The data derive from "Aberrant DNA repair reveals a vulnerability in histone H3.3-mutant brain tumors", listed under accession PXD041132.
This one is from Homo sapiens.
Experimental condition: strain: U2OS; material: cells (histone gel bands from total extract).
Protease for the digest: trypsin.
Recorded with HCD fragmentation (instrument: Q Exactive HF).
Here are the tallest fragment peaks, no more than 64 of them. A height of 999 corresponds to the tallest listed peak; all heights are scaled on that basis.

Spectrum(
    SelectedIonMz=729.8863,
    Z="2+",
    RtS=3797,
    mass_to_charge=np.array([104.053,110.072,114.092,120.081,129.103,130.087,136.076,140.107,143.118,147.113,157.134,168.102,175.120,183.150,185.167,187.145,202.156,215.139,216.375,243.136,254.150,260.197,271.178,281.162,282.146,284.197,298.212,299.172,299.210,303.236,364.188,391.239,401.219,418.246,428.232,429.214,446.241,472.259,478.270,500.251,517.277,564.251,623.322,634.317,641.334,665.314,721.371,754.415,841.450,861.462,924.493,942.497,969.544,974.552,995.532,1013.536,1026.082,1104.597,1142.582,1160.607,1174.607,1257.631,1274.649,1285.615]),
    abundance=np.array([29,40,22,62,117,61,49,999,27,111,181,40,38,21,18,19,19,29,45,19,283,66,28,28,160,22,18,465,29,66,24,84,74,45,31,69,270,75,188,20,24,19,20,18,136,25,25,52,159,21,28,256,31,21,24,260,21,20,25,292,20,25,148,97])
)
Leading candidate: K[Propionyl]NFATSLYSMIK
Match confidence: 90%
PTMs: propionylation on K1; Calculated mass: 1457.7588 Da; Precursor error: -0.5 ppm; Share of listed intensity explained: 61%; Cleavages seen: 11 of 11; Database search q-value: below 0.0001; Source protein: Annexin A5 (ANXA5, P08758); Location: 290-301; Order not fixed by the main ion series: none
Fragment annotation: [(104.053, "imm M"), (120.081, "imm F"), (129.103, "y1-H2O"), (130.087, "y1-NH3"), (136.076, "imm Y"), (147.113, "y1"), (157.134, "a1"), (260.197, "y2"), (271.178, "a2"), (281.162, "b2-H2O"), (282.146, "b2-NH3"), (299.172, "b2"), (364.188, "int(SLY)"), (391.239, "y3"), (418.246, "a3"), (428.232, "b3-H2O"), (429.214, "b3-NH3"), (446.241, "b3"), (478.270, "y4"), (500.251, "b4-NH3"), (517.277, "b4"), (623.322, "y5-H2O"), (641.334, "y5"), (721.371, "precursor-NH3++"), (754.415, "y6"), (841.450, "y7"), (924.493, "y8-H2O"), (942.497, "y8"), (995.532, "y9-H2O"), (1013.536, "y9"), (1160.607, "y10"), (1257.631, "y11-NH3"), (1274.649, "y11")]